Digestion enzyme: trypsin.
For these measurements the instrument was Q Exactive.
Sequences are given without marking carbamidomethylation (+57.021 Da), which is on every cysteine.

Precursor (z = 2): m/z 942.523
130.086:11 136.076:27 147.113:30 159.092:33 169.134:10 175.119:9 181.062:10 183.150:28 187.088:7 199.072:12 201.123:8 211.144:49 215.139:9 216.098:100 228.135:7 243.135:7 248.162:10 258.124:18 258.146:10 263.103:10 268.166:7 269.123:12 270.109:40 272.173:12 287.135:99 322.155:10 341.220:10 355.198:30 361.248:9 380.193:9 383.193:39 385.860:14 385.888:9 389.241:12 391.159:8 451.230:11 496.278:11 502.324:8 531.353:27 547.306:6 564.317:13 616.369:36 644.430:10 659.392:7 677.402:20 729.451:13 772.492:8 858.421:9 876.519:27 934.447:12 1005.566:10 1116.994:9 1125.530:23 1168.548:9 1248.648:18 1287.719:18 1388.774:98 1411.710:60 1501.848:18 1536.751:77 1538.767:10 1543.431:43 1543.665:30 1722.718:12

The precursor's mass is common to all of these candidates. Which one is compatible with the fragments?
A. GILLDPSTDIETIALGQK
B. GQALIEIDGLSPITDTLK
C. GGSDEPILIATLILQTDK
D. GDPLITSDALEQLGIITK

Answer: D
The matched b and y ions number 1 for A, 2 for B, 1 for C and 12 for D.

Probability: 0.99
Fragment ions: 1388.77 -> y13; 270.11 -> b3; 383.19 -> b4; 355.20 -> a4; 147.11 -> y1; 531.35 -> y5; 1501.85 -> y14; 1287.72 -> y12; 130.09 -> y1-NH3; 496.28 -> b5; 644.43 -> y6; 248.16 -> y2; 361.25 -> y3; 772.49 -> y7